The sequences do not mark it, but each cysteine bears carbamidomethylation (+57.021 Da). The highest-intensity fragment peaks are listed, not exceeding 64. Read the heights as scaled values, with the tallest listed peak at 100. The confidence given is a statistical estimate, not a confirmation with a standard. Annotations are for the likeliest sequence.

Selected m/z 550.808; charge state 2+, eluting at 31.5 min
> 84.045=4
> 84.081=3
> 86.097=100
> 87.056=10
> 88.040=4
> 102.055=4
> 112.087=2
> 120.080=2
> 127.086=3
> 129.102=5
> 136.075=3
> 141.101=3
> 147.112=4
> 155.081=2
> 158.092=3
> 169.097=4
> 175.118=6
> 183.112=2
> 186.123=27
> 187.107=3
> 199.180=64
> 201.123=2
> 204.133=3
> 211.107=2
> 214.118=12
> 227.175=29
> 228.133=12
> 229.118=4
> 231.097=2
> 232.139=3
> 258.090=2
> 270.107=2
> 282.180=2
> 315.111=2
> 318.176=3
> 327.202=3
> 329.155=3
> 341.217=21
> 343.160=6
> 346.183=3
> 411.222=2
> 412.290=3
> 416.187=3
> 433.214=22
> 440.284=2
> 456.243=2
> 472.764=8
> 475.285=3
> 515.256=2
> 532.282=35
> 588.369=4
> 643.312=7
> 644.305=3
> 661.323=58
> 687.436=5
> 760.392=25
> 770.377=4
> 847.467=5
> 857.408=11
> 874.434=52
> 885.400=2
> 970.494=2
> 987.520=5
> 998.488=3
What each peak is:
175.12 y1
232.14 y2
346.18 y3
433.21 y4
532.28 y5
661.32 y6
760.39 y7
874.43 y8
987.52 y9
227.18 b2
341.22 b3
440.28 b4
158.09 y1-NH3
329.16 y3-NH3
416.19 y4-NH3
515.26 y5-NH3
643.31 y6-H2O
857.41 y8-NH3
970.49 y9-NH3
199.18 a2
412.29 a4
169.10 internal VS-H2O
186.12 internal NV-CO
187.11 internal VS
201.12 internal VE-CO
211.11 internal VE-H2O
214.12 internal NV
228.13 internal LN
229.12 internal VE
327.20 internal LNV
343.16 internal NVE
456.24 internal LNVE
84.05 Imm-E-H2O
86.10 Imm-L/I
87.06 Imm-N
102.06 Imm-E
112.09 Imm-R-NH3
Peptide call: LLNVEVSNGR (high)
Monoisotopic mass: 1099.5986 Da
Bond coverage: 9 of 9
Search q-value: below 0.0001
Protein match: Protein fucoxanthin chlorophyll a/c protein (Lhcf17, B7GC99)
Protein's organism: Phaeodactylum tricornutum
Neutral mass: 1099.601 Da
Order taken from the database: none
Probable second peptide in the scan: VGPCVITQVK (2+), giving y1 147.11, y4 475.29, y5 588.37, y6 687.44, y7 847.47

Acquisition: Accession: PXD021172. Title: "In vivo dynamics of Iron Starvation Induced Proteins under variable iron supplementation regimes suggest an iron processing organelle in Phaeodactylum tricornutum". The sample was obtained from Phaeodactylum tricornutum. Conditions of this sample: material: cells. The enzyme used for digestion was trypsin. Mass spectrometer: Q Exactive Plus.